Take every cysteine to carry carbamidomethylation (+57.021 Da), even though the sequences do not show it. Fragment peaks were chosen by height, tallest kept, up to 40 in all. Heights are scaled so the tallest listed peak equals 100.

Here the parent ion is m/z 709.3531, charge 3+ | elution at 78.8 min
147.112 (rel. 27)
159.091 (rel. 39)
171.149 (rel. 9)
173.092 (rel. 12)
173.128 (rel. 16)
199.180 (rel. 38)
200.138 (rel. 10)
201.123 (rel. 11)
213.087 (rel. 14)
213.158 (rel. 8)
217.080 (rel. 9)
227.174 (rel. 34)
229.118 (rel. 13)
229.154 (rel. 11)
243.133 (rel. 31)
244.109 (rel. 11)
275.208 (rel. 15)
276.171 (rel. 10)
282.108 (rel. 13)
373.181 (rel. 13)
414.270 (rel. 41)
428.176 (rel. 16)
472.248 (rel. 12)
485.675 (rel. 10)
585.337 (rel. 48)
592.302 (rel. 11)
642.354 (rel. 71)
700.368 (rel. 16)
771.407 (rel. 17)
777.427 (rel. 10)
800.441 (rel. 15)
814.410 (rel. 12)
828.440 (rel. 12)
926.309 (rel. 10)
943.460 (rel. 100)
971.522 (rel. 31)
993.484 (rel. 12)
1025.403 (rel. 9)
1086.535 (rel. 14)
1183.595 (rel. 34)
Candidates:
#1 RSEVLGWDPDSLADYFKK, 99%
Modified residues: none | Cleavages seen: 12 of 17 | Species: Homo sapiens | Measured neutral mass: 2125.037 Da | Stretches of unproven order: R1-E3, S11-L12, D14-F16
Assignments:
y1: 147.112
W immonium: 159.091
internal-SL-CO: 173.128
internal-SL: 201.123
internal-DP: 213.087
internal-VL: 213.158
internal-SE: 217.080
internal-EV: 229.118
internal-GW: 244.109
y2: 275.208
internal-FK: 276.171
b3: 373.181
b4: 472.248
b5: 585.337
y10 2+: 592.302
b6: 642.354
y5: 700.368
y6: 771.407
a7: 800.441
b7: 828.440
b8: 943.460
y8: 971.522
y9: 1086.535
y10: 1183.595

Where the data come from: The sample was obtained from Homo sapiens. Conditions of this sample: clinical group: rheumatoid arthritis; material: CD14+ monocytes; treatment: tocilizumab; time: 4 months; method: LC-MS/MS Q Exactive. Which fragmentation method? HCD.